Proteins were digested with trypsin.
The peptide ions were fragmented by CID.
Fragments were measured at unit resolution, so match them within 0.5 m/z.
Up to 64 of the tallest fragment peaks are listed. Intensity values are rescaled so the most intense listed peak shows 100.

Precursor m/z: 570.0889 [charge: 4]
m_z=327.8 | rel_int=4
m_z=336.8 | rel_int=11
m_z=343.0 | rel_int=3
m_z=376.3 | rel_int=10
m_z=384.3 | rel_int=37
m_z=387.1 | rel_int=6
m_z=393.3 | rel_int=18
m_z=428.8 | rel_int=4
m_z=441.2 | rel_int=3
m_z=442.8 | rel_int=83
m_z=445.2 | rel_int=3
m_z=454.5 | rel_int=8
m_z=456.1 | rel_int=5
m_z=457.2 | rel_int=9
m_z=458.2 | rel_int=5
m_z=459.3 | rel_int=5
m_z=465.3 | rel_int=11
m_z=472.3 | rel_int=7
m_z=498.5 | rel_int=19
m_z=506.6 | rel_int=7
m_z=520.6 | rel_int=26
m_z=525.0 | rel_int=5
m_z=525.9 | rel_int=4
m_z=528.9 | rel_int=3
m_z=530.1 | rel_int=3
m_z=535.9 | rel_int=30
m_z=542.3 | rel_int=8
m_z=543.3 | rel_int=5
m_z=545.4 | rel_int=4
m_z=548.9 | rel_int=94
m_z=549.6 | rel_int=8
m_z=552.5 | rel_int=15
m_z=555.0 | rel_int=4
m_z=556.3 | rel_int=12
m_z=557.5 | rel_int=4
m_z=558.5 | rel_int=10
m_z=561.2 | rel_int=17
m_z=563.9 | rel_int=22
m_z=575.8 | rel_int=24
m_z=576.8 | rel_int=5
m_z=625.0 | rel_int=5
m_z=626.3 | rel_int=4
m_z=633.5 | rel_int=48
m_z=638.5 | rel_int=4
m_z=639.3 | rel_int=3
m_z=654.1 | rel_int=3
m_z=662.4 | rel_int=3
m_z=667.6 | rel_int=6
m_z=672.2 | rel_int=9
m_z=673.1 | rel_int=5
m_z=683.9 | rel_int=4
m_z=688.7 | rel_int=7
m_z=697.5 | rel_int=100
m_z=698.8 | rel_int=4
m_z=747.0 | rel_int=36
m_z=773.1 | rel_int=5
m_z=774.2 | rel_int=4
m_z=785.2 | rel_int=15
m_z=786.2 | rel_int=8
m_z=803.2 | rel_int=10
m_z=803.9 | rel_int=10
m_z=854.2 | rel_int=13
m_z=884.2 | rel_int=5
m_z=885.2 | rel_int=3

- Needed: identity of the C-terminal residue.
  Lysine, K.

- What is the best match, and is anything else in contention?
  * [TMT6plex]-NNITLVQDPATAALLHK[TMT6plex] | very strong

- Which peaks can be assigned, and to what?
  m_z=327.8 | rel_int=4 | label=n/a
m_z=336.8 | rel_int=11 | label=n/a
m_z=343.0 | rel_int=3 | label=n/a
m_z=376.3 | rel_int=10 | label=y1
m_z=384.3 | rel_int=37 | label=y9+++
m_z=387.1 | rel_int=6 | label=n/a
m_z=393.3 | rel_int=18 | label=b5++
m_z=428.8 | rel_int=4 | label=n/a
m_z=441.2 | rel_int=3 | label=n/a
m_z=442.8 | rel_int=83 | label=b6++
m_z=445.2 | rel_int=3 | label=n/a
m_z=454.5 | rel_int=8 | label=n/a
m_z=456.1 | rel_int=5 | label=n/a
m_z=457.2 | rel_int=9 | label=n/a
m_z=458.2 | rel_int=5 | label=n/a
m_z=459.3 | rel_int=5 | label=n/a
m_z=465.3 | rel_int=11 | label=y11+++
m_z=472.3 | rel_int=7 | label=n/a
m_z=498.5 | rel_int=19 | label=y12+++
m_z=506.6 | rel_int=7 | label=n/a
m_z=520.6 | rel_int=26 | label=n/a
m_z=525.0 | rel_int=5 | label=n/a
m_z=525.9 | rel_int=4 | label=n/a
m_z=528.9 | rel_int=3 | label=n/a
m_z=530.1 | rel_int=3 | label=n/a
m_z=535.9 | rel_int=30 | label=y13+++
m_z=542.3 | rel_int=8 | label=n/a
m_z=543.3 | rel_int=5 | label=n/a
m_z=545.4 | rel_int=4 | label=n/a
m_z=548.9 | rel_int=94 | label=n/a
m_z=549.6 | rel_int=8 | label=n/a
m_z=552.5 | rel_int=15 | label=n/a
m_z=555.0 | rel_int=4 | label=n/a
m_z=556.3 | rel_int=12 | label=n/a
m_z=557.5 | rel_int=4 | label=n/a
m_z=558.5 | rel_int=10 | label=n/a
m_z=561.2 | rel_int=17 | label=n/a
m_z=563.9 | rel_int=22 | label=n/a
m_z=575.8 | rel_int=24 | label=y9++
m_z=576.8 | rel_int=5 | label=n/a
m_z=625.0 | rel_int=5 | label=n/a
m_z=626.3 | rel_int=4 | label=y3
m_z=633.5 | rel_int=48 | label=y10++
m_z=638.5 | rel_int=4 | label=n/a
m_z=639.3 | rel_int=3 | label=n/a
m_z=654.1 | rel_int=3 | label=n/a
m_z=662.4 | rel_int=3 | label=n/a
m_z=667.6 | rel_int=6 | label=n/a
m_z=672.2 | rel_int=9 | label=b4
m_z=673.1 | rel_int=5 | label=b4 iso1
m_z=683.9 | rel_int=4 | label=n/a
m_z=688.7 | rel_int=7 | label=n/a
m_z=697.5 | rel_int=100 | label=y11++
m_z=698.8 | rel_int=4 | label=n/a
m_z=747.0 | rel_int=36 | label=y12++
m_z=773.1 | rel_int=5 | label=n/a
m_z=774.2 | rel_int=4 | label=n/a
m_z=785.2 | rel_int=15 | label=b5
m_z=786.2 | rel_int=8 | label=b5 iso1
m_z=803.2 | rel_int=10 | label=y13++
m_z=803.9 | rel_int=10 | label=n/a
m_z=854.2 | rel_int=13 | label=y14++
m_z=884.2 | rel_int=5 | label=n/a
m_z=885.2 | rel_int=3 | label=n/a

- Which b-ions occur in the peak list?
  b4, b5 and b6.

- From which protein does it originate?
  Protocadherin Fat 3 (Fat3, Q8BNA6), residues 4186 to 4202.

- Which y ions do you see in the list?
  y1, y3, y9, y10, y11, y12, y13 and y14.